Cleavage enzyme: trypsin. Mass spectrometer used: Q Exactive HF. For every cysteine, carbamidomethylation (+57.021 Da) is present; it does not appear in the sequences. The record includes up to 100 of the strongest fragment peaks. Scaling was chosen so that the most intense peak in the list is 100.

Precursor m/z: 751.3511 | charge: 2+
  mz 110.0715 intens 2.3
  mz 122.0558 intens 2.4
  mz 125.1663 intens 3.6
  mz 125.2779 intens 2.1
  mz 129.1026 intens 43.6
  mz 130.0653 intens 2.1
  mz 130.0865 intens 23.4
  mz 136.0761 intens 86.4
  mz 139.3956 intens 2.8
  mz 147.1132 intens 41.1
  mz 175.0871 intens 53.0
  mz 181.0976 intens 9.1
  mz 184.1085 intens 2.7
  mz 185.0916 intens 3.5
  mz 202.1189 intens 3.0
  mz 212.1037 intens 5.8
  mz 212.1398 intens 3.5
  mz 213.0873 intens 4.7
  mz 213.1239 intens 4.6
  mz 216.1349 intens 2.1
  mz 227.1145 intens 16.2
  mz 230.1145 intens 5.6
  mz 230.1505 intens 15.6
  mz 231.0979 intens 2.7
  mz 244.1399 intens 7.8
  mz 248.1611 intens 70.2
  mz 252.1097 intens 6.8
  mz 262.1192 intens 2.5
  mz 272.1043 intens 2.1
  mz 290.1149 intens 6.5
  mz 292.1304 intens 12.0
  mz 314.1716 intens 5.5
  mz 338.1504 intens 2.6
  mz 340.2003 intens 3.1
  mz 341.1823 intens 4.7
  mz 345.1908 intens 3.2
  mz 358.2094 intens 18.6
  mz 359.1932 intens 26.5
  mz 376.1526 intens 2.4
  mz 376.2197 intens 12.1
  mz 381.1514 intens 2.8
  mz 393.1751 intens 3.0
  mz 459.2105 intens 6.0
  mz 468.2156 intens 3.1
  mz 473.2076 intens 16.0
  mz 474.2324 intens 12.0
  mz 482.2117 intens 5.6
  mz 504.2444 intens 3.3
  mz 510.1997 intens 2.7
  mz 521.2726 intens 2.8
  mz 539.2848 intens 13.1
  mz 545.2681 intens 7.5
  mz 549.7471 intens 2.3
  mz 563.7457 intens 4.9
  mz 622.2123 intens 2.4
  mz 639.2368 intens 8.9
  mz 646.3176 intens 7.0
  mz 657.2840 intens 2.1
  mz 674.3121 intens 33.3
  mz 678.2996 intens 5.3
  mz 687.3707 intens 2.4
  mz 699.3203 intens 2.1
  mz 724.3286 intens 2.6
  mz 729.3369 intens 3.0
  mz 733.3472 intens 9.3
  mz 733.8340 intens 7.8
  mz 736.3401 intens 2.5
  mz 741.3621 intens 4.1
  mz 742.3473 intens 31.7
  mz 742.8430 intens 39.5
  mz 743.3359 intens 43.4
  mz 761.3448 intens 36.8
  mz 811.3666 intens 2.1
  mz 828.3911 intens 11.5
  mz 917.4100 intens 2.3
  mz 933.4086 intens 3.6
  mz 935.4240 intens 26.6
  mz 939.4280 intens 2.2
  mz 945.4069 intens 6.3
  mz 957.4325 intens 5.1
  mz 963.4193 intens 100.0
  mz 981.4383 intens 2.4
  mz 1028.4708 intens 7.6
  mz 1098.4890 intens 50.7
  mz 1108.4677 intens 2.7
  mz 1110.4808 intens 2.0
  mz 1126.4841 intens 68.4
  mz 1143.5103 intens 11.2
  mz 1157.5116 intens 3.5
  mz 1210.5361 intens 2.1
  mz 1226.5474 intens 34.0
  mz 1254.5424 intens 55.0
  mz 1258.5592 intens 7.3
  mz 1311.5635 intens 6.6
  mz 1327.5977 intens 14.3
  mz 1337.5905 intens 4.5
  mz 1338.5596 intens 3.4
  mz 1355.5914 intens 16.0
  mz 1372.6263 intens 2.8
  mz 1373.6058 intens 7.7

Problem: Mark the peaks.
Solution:
147.1132	y1 +K
248.1611	y2 +T
376.2197	y3 +Q
539.2848	y4 +Y
741.3621	y5 +W(+15.99)
828.3911	y6 +S
957.4325	y7 +E
1028.4708	y8 +A
1157.5116	y9 +E
1258.5592	y10 +T
244.1399	b2 +SR
345.1908	b3 +T
474.2324	b4 +E
545.2681	b5 +A
674.3121	b6 +E
761.3448	b7 +S
963.4193	b8 +W(+15.99)
482.2117	b8²⁺
1126.4841	b9 +Y
563.7457	b9²⁺
1254.5424	b10 +Q
1355.5914	b11 +T
678.2996	b11²⁺
129.1026	y1-H2O
130.0865	y1-NH3
230.1505	y2-H2O
358.2094	y3-H2O
359.1932	y3-NH3
521.2726	y4-H2O
724.3286	y5-NH3
811.3666	y6-NH3
939.4280	y7-H2O
699.3203	y11-NH3²⁺
227.1145	b2-NH3
657.2840	b6-NH3
743.3359	b7-H2O
945.4069	b8-H2O
473.2076	b8-H2O²⁺
1108.4677	b9-H2O
1337.5905	b11-H2O
1338.5596	b11-NH3
646.3176	a6
733.3472	a7
935.4240	a8
1098.4890	a9
1226.5474	a10
1327.5977	a11
742.3473	precursor-H2O²⁺
742.8430	precursor-NH3²⁺
202.1189	int QT-CO
212.1037	int QT-H2O
213.0873	int TE-H2O
230.1145	int QT
231.0979	int TE
262.1192	int SW(+15.99)-CO
272.1043	int SW(+15.99)-H2O
290.1149	int SW(+15.99)
292.1304	int YQ
393.1751	int YQT
136.0761	immonium Y

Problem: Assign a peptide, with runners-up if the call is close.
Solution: {"SRTEAESW(+15.99)YQTK": "highly likely, 90%"}

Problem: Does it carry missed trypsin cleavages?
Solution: 1 altogether: after R2.

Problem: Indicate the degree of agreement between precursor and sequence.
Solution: Calc. m/z 751.3495, error +2.1 ppm.